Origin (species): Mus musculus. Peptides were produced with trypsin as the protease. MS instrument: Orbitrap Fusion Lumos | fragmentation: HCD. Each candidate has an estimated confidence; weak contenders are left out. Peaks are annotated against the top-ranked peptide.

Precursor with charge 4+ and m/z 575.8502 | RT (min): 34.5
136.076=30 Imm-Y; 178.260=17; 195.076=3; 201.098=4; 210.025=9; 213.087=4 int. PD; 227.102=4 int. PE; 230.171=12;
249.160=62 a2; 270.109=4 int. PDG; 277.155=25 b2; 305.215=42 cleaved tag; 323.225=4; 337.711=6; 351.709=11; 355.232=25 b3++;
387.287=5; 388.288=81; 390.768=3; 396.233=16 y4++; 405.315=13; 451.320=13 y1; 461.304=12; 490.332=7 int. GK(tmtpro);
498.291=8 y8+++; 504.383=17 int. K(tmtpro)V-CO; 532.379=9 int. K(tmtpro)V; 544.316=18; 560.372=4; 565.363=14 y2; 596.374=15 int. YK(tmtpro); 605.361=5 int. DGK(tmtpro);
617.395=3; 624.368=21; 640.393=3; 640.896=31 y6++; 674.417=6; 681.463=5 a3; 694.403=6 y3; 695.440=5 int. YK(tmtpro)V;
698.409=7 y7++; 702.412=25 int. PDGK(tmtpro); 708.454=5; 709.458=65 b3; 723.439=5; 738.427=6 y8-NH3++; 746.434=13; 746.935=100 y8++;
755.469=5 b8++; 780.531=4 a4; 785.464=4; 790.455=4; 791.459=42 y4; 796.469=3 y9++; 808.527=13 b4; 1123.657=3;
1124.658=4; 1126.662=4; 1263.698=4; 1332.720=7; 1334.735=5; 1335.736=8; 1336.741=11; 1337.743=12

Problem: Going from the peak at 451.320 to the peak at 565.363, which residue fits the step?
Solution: The observed gap, 114.043, agrees with the residue mass of asparagine (N), 114.043.

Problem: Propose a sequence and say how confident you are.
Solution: LYK(tmtpro)VPDGK(tmtpro)PENK(tmtpro)
Chance of being right: 99%

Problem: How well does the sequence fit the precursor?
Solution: m/z calculated: 575.8503. Resulting error: -0.2 ppm.

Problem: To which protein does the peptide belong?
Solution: Inorganic pyrophosphatase 2, mitochondrial (Ppa2, Q91VM9), residues 235 to 246.

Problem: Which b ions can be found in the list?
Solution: b2, b3, b4 and b8.